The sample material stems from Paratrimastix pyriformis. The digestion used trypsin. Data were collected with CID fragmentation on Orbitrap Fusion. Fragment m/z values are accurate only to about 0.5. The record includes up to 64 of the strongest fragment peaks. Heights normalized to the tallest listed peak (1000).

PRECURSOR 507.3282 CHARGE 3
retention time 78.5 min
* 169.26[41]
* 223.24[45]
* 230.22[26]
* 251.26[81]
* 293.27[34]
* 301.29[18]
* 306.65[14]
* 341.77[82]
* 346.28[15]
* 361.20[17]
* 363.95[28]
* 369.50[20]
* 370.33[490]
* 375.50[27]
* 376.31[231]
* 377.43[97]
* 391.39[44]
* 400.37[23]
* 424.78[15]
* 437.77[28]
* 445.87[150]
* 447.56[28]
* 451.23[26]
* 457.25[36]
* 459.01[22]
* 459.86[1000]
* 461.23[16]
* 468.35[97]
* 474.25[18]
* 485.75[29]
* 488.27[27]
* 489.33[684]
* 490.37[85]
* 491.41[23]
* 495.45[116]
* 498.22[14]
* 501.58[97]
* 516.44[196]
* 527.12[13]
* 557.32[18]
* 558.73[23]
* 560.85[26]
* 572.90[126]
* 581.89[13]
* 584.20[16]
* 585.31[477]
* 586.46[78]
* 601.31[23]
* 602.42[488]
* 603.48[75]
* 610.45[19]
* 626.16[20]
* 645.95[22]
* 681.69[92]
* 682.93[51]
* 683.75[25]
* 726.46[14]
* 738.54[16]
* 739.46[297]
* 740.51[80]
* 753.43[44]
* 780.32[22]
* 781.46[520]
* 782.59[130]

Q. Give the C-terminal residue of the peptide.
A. Lysine (K)

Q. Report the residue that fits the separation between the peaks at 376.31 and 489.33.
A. The gap comes to 113.02. The residue that fits is leucine or isoleucine (L/I), residue mass 113.08.

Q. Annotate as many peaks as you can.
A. 341.77 b5^2, 370.33 y4^2, 376.31 y1, 391.39 b6^2, 400.37 b2, 457.25 b3, 459.86 b7^2, 468.35 y6^2, 489.33 y2, 490.37 y2 iso1, 501.58 p-H2O^3, 516.44 b8^2, 560.85 y8^2, 572.90 b9^2, 585.31 b4, 586.46 b4 iso1, 602.42 y3, 603.48 y3 iso1, 739.46 y4, 740.51 y4 iso1, 781.46 b6, 782.59 b6 iso1

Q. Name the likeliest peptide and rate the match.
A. [TMT6plex]-AVGQPVHLLK[TMT6plex] (confidence 99%)

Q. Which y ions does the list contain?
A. y1, y2, y3, y4, y6 and y8.

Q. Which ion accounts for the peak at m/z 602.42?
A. That's y3 at m/z 602.42, in other words the last 3 residues (LLK), charge 1+.